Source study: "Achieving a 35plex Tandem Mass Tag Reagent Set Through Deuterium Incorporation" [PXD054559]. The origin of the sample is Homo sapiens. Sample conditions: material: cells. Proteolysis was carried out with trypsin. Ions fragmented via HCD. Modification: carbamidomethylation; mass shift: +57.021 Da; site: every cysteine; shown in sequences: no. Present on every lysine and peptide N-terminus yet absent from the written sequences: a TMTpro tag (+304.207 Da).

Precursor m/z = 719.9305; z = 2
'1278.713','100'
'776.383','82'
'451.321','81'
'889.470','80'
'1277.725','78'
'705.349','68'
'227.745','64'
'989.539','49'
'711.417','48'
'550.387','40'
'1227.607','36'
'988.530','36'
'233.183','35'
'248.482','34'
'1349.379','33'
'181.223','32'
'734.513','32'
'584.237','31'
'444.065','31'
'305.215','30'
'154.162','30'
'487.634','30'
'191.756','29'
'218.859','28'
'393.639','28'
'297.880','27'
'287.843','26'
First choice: NNGDAIVK (0.95)
Chemical formula: C50[13C]14H109N13[15N]4O19 | Intensity explained: 41% | Bond coverage: 4 of 7 | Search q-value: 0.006 | Source protein: RNA-binding protein 12B (RBM12B, Q8IXT5) | Location: 193-200 | Precursor neutral mass: 1437.846 Da | Order not fixed by the main ion series: N1-D4
Identified fragments:
y1: 451.321
y2: 550.387
y4: 734.513
b4: 705.349
b5: 776.383
b6: 889.470
b7: 988.530
prec-NH3++: 711.417
whole tag: 305.215